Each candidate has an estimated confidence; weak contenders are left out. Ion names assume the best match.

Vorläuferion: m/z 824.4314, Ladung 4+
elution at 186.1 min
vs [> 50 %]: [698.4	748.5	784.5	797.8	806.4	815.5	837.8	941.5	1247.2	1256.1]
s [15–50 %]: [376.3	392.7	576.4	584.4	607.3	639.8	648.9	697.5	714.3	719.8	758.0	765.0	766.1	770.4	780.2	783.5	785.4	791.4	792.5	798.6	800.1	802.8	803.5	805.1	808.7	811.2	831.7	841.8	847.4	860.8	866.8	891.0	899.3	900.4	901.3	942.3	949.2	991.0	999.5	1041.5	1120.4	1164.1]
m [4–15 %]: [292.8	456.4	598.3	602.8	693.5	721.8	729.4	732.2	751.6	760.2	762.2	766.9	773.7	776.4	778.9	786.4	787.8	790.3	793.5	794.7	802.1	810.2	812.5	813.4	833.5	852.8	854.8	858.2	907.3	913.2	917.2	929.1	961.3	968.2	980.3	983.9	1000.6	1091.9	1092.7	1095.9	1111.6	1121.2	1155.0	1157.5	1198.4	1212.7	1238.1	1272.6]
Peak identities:
748.5: y13^2+
797.8: y14^2+ +V
847.4: y15^2+ +V
891.0: y16^2+ +S
941.5: y17^2+ +T
991.0: y18^2+ +V
1041.5: y19^2+ +T
1120.4: y21^2+ +GT
1164.1: y22^2+ +S
1256.1: y24^2+ +PS
837.8: y24^3+
456.4: b2 +[TMT6plex]-LL
584.4: b3 +Q
697.5: b4 +I
784.5: b5 +S
929.1: b17^2+
785.4: b5 M+1
Suggested sequence: [TMT6plex]-LLQISPSSGTTVTSVVGFSC[Carbamidomethyl]DGMRPEAIR (0.99)
Molecular formula: C138[13C]4H237N38[15N]O46S2
Theoretical neutral mass: 3293.6951 Da
Matched intensity: 35%
Bonds covered: 14 of 28
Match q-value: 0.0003
Species: Homo sapiens
Precursor neutral mass: 3293.696 Da
Order not shown by the fragments: L1-L2, P6-S7, G9-T10, F18-R29

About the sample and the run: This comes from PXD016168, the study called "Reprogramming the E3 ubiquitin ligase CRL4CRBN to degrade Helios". Sample from Homo sapiens. Sample details: run type: fraction series; strain: Jurkat; material: cells; health: T-cell acute lymphoblastic leukemia cell line; time: 4 hours; tmt channels: vehicle (DMSO) x3, ALV1 1 µM, ALV2 1 µM; fraction: 5. The digestion used trypsin. The measurements used Orbitrap Fusion Lumos as the mass spectrometer and CID for fragmentation. MS2 resolution: low (0.5 m/z tolerance).